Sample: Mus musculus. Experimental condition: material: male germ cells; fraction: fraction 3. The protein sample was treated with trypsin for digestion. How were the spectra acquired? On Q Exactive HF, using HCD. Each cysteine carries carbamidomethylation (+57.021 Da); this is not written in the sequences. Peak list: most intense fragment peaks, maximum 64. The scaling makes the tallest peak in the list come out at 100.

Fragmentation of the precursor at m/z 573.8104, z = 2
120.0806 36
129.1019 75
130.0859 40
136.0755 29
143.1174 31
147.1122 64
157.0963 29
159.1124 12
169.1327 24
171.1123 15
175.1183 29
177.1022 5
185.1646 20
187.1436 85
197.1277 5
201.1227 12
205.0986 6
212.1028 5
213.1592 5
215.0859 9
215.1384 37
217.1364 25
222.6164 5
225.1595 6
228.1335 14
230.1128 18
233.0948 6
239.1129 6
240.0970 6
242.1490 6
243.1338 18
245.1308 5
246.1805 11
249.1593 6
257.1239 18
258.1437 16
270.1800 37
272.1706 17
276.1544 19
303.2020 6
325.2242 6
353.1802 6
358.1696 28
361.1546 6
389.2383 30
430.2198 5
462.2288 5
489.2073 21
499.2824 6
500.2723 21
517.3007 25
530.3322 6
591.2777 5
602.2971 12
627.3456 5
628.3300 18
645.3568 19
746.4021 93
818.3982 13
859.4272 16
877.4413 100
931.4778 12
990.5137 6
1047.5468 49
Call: VGIMTQQLEK
How sure: 0.99
Mods: none
Theoretical neutral mass: 1145.6114 Da
Intensity explained: 69%
Organism: Mus musculus
Peak assignments: 129.1019: a2, 130.0859: y1-NH3, 143.1174: int(GI-CO), 147.1122: y1, 157.0963: b2, 171.1123: int(GI), 205.0986: int(MT-CO), 212.1028: int(TQ-H2O), 215.0859: int(MT-H2O), 215.1384: int(LE-CO), 217.1364: int(IM-CO), 230.1128: int(TQ), 233.0948: int(MT), 242.1490: int(QL), 243.1338: int(LE), 245.1308: int(IM), 257.1239: int(QQ), 258.1437: y2-H2O, 270.1800: b3, 276.1544: y2, 358.1696: int(TQQ), 361.1546: int(MTQ), 389.2383: y3, 430.2198: y7-H2O++, 489.2073: int(MTQQ), 499.2824: y4-H2O, 500.2723: y4-NH3, 517.3007: y4, 627.3456: y5-H2O, 628.3300: y5-NH3, 645.3568: y5, 746.4021: y6, 859.4272: y7-H2O, 877.4413: y7, 1047.5468: y9